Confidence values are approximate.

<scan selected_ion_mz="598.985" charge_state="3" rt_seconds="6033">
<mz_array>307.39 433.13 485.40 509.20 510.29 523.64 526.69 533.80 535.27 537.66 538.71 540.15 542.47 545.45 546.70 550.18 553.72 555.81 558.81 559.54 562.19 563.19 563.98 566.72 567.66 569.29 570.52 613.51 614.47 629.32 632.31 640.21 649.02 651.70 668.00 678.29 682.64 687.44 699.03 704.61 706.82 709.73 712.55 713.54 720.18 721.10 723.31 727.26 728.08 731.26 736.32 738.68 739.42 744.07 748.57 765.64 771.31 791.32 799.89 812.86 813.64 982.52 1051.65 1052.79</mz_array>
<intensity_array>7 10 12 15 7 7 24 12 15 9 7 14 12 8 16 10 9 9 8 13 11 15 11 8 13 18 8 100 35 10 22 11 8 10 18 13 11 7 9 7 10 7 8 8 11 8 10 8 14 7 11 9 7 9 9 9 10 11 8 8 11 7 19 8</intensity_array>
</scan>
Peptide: VAPDHDAYLSLPELVR
Est. probability: 99%
Next best: none in contention
Modifications: none
Theoretical neutral mass: 1793.9312 Da
Explained intensity: 24%
Measured neutral mass: 1793.933 Da
Order taken from the database: V1-A2, P3-D4, H5-A7, Y8-L9, P12-R16
Fragment matches: {"613.51": "y(5)", "614.47": "y(5) isotope", "535.27": "b(10)++", "706.82": "y(12)++", "545.45": "y(9)++", "812.86": "y(14)++", "982.52": "b(9)", "307.39": "y(5)++"}

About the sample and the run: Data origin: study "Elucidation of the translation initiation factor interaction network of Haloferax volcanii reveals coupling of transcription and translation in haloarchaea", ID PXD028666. The sample was sourced from Haloferax volcanii. Recorded for this sample: material: cytoplasmic extract, nickel affinity eluate; extract: His6-tag co-affinity isolation, tryptic digest. For digestion, trypsin was used. MS2 spectra: CID, acquired on LTQ Orbitrap Velos. Fragment tolerance: 0.5 m/z.